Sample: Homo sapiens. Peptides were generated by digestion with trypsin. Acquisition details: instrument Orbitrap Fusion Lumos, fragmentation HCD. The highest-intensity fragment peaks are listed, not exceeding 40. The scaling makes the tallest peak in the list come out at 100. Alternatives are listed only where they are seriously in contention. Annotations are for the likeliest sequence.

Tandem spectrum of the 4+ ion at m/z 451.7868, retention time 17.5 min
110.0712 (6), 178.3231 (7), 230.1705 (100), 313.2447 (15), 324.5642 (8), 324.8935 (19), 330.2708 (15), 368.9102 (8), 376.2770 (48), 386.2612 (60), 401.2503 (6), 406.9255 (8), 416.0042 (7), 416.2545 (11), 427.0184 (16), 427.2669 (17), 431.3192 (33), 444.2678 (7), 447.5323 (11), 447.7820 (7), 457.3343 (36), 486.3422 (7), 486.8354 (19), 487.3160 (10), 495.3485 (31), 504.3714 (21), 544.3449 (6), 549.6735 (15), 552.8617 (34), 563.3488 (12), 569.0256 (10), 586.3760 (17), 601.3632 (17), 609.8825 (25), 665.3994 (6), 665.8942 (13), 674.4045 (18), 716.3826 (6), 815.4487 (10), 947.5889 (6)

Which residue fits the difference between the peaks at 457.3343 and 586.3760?
They sit 129.0417 apart, and that matches glutamate (E) (residue mass 129.0426).

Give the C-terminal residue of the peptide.
Lysine, i.e. K.

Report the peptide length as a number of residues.
Peptide length = 10 residues.

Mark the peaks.
230.17 [whole tag], 376.28 [y1], 401.25 [b7 3+], 406.93 [y7 3+], 427.02 [y9 4+], 427.27 [y9 4+ isotope], 447.53 [parent-NH3 4+], 447.78 [parent-NH3 4+ isotope], 457.33 [b2], 544.34 [b6 2+], 569.03 [y9 3+], 586.38 [b3], 601.36 [b7 2+], 609.88 [y7 2+], 665.40 [y8-H2O 2+], 665.89 [y8-NH3 2+], 674.40 [y8 2+]

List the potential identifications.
{"VK(tmt)EK(tmt)GSNNLK(tmt)": "secure"}